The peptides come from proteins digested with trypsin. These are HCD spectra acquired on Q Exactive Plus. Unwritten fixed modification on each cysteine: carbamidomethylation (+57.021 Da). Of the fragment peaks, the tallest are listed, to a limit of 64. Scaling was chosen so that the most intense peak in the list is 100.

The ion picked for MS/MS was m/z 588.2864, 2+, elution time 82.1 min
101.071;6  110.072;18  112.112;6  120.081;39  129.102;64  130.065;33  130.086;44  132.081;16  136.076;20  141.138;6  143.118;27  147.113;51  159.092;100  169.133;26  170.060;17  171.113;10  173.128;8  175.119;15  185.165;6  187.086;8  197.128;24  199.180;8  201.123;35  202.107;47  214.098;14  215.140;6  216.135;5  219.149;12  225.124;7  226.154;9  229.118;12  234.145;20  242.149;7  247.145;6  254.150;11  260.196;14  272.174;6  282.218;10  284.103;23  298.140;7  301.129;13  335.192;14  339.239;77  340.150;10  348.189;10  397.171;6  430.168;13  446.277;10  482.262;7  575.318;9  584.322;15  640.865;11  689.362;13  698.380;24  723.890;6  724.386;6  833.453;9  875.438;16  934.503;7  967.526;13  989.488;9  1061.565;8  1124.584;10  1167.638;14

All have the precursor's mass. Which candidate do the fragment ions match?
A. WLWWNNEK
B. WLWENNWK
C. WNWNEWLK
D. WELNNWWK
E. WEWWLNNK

C: WNWNEWLK. Matched b and y ion counts: 2 for A, 2 for B, 8 for C, 2 for D and 2 for E.

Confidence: 0.99
Annotated peaks:
immonium W 159.09
y1-H2O 129.10
y1 147.11
y1-NH3 130.09
b2-NH3 284.10
y6 875.44
y2 260.20
y5 689.36
int(WNE) 430.17
b2 301.13
y3 446.28
y4 575.32
y7 989.49